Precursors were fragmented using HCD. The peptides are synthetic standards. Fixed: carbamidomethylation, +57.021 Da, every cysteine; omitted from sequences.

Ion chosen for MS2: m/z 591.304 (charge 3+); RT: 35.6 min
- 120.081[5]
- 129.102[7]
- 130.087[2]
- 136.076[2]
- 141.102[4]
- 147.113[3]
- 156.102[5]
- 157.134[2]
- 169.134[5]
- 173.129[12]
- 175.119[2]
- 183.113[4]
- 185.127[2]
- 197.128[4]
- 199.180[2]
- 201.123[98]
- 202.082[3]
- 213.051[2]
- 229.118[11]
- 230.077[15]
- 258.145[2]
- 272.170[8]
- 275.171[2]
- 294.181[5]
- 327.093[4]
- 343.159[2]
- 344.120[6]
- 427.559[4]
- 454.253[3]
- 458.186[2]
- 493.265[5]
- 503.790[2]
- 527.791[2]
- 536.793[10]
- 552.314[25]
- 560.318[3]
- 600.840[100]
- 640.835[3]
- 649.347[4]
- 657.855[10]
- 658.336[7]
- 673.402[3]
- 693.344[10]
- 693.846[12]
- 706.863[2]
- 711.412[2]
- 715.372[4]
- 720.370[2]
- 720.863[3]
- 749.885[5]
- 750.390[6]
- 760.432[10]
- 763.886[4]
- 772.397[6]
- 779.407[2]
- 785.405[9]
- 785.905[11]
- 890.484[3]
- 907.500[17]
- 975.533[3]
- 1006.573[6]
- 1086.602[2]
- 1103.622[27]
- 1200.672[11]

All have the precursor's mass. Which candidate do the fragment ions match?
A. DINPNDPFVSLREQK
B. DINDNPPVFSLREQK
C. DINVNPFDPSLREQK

B, that is, DINDNPPVFSLREQK. The b and y ion matches total 13 for A, 19 for B and 9 for C.

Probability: 0.99
Peak identities: 147.113 -> y1 +K, 275.171 -> y2 +Q, 560.318 -> y4 +RE, 673.402 -> y5 +L, 760.432 -> y6 +S, 907.500 -> y7 +F, 454.253 -> y7++, 1006.573 -> y8 +V, 503.790 -> y8++, 1103.622 -> y9 +P, 552.314 -> y9++, 1200.672 -> y10 +P, 600.840 -> y10++, 657.855 -> y11++ +N, 715.372 -> y12++ +D, 772.397 -> y13++ +N, 229.118 -> b2 +DI, 343.159 -> b3 +N, 458.186 -> b4 +D, 129.102 -> y1-H2O, 130.087 -> y1-NH3, 258.145 -> y2-NH3, 890.484 -> y7-NH3, 1086.602 -> y9-NH3, 649.347 -> y11-NH3++, 706.863 -> y12-NH3++, 763.886 -> y13-NH3++, 201.123 -> a2, 169.134 -> PV-CO internal, 197.128 -> PV internal, 202.082 -> ND-CO internal, 230.077 -> ND internal, 294.181 -> PPV internal, 344.120 -> NDN internal, 120.081 -> immonium F